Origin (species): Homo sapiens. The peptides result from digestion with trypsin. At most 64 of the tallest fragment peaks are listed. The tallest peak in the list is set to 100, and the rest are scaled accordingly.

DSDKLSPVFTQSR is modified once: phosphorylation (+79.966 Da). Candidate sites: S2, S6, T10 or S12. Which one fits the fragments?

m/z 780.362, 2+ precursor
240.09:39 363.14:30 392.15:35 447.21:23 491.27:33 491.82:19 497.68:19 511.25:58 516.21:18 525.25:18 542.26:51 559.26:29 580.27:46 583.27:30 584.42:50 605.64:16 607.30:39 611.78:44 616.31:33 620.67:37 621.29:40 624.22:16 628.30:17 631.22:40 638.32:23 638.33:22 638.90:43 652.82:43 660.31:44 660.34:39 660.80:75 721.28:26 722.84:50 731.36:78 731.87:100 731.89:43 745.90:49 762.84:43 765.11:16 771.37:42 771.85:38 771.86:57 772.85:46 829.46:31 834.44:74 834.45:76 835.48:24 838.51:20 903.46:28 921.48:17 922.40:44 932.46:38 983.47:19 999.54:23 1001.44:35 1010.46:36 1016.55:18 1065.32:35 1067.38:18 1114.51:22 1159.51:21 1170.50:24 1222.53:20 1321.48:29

With the modification at S6, the peptide reads DSDKLS(+79.97)PVFTQSR. b5 at 559.26, y8 at 1001.44 and y9 at 1114.51 can be explained by S6 but not by S2. S6 fits y5 at 638.33, y7 at 834.45 and b8 at 922.40; the alternative, T10, fails to. A fit to y7 at 834.45, b8 at 922.40 and b10 at 1170.50 is obtained with S6 and not with S12.

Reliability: 99%
Peak labels: b5 559.26, y5-NH3 621.29, b6-H3PO4 628.30, y5 638.33, internal-PVFTQS 660.34, y12^2+ 722.84, parent-H3PO4^2+ 731.36, parent-H3PO4^2+ M+1 731.87, parent-H2O^2+ 771.37, parent-NH3^2+ 771.85, y7 834.45, y8-H3PO4 903.46, b8 922.40, y8 1001.44, y9-H3PO4 1016.55, y9 1114.51, b10 1170.50